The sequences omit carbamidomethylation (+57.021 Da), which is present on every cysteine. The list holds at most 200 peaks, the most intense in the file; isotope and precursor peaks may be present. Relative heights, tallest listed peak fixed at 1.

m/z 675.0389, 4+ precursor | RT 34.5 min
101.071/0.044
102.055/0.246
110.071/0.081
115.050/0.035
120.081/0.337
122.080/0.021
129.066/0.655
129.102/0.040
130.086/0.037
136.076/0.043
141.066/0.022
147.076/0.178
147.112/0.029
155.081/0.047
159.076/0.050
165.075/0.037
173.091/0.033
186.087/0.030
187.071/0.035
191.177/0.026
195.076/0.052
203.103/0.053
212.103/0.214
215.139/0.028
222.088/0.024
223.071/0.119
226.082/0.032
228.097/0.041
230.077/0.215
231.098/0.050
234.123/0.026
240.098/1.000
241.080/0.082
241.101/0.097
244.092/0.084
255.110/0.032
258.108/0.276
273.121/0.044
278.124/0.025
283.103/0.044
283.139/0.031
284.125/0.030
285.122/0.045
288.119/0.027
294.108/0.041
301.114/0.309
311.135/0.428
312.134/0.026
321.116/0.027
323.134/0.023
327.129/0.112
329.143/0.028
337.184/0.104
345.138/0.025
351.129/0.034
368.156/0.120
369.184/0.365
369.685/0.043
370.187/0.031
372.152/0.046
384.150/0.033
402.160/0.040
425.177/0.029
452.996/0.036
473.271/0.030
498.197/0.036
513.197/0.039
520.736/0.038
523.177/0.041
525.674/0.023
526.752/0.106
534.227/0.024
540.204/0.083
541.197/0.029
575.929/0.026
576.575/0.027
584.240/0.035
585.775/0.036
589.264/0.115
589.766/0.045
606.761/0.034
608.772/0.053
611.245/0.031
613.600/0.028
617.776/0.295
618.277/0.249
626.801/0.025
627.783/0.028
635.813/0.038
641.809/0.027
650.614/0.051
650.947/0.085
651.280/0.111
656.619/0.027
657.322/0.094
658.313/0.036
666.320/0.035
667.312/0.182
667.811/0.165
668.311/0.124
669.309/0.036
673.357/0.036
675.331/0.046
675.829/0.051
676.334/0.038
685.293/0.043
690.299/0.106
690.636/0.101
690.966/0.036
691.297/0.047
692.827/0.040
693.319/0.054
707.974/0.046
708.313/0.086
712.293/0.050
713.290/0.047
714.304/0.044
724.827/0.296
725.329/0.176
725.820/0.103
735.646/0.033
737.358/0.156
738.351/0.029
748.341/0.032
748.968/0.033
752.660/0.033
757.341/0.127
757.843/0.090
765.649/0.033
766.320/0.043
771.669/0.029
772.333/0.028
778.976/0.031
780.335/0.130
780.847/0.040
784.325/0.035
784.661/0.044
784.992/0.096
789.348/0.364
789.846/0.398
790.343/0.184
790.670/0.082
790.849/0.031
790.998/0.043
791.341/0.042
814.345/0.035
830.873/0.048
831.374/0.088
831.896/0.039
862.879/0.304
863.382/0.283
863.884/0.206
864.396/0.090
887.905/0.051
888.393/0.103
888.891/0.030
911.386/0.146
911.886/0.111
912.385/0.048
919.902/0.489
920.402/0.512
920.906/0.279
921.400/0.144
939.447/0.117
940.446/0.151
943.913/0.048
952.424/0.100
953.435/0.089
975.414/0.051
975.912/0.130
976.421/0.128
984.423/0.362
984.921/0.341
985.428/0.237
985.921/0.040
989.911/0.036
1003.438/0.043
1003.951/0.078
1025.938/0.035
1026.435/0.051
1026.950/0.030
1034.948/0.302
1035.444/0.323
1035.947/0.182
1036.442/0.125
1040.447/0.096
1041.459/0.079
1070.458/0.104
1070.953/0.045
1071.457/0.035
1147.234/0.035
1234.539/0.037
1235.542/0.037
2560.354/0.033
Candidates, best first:
* EQAGGDATENFEDVGHSTDAREM[Oxidation]SK: 99%
Molecular formula: C107H165N33O47S | Theoretical neutral mass: 2696.1256 Da | Precursor error: +0.3 ppm | Share of listed intensity explained: 74% | Organism: Homo sapiens | Precursor neutral mass: 2696.126 Da
Fragment matches: 147.112 = y1, 666.320 = y5, 737.358 = y6, 369.184 = y6++, 520.736 = y9++, 589.264 = y10++, 1234.539 = y11, 617.776 = y11++, 667.312 = y12++, 724.827 = y13++, 789.348 = y14++, 862.879 = y15++, 919.902 = y16++, 613.600 = y16+++, 984.423 = y17++, 656.619 = y17+++, 1034.948 = y18++, 690.299 = y18+++, 1070.458 = y19++, 258.108 = b2, 329.143 = b3, 129.102 = y1-H2O, 130.086 = y1-NH3, 673.357 = y6-CH4SO, 337.184 = y6-CH4SO++, 585.775 = y11-CH4SO++, 608.772 = y11-H2O++, 658.313 = y12-H2O++, 692.827 = y13-CH4SO++, 757.341 = y14-CH4SO++, 780.335 = y14-H2O++, 887.905 = y16-CH4SO++, 911.386 = y16-NH3++, 952.424 = y17-CH4SO++, 975.414 = y17-H2O++, 975.912 = y17-NH3++, 1025.938 = y18-H2O++, 1026.435 = y18-NH3++, 240.098 = b2-H2O, 241.080 = b2-NH3, 311.135 = b3-H2O, 368.156 = b4-H2O, 425.177 = b5-H2O, 540.204 = b6-H2O, 611.245 = b7-H2O, 712.293 = b8-H2O, 102.055 = a1, 115.050 = int. GG, 129.066 = int. AG, 155.081 = int. AT-H2O, 159.076 = int. DA-CO, 173.091 = int. AT, 186.087 = int. AGG, 187.071 = int. DA, 203.103 = int. TE-CO, 226.082 = int. EN-H2O, 230.077 = int. GGD, 231.098 = int. TE, 244.092 = int. EN, 288.119 = int. DAT, 301.114 = int. AGGD, 327.129 = int. TEN-H2O, 345.138 = int. TEN, 101.071 = immonium Q, 110.071 = immonium H, 120.081 = immonium F, 241.101 = b2-H2O M+1, 369.685 = y6++ M+1, 370.187 = y6++ M+2, 589.766 = y10++ M+1, 618.277 = y11++ M+1, 667.811 = y12++ M+1, 668.311 = y12++ M+2, 690.636 = y18+++ M+1, 690.966 = y18+++ M+2, 691.297 = y18+++ M+3, 725.329 = y13++ M+1, 757.843 = y14-CH4SO++ M+1, 789.846 = y14++ M+1, 790.343 = y14++ M+2, 790.849 = y14++ M+3, 863.382 = y15++ M+1, 863.884 = y15++ M+2, 911.886 = y16-NH3++ M+1, 912.385 = y16-NH3++ M+2, 920.402 = y16++ M+1, 920.906 = y16++ M+2, 921.400 = y16++ M+3, 976.421 = y17-NH3++ M+1, 984.921 = y17++ M+1, 985.428 = y17++ M+2, 1035.444 = y18++ M+1, 1035.947 = y18++ M+2, 1036.442 = y18++ M+3, 1070.953 = y19++ M+1, 1071.457 = y19++ M+2, 1235.542 = y11 M+1

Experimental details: The sample analysed here came from Homo sapiens. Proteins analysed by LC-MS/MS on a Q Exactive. Sample details: method: Q Exactive, LC-MS/MS. The protease used was trypsin. For these spectra the fragmentation method was HCD.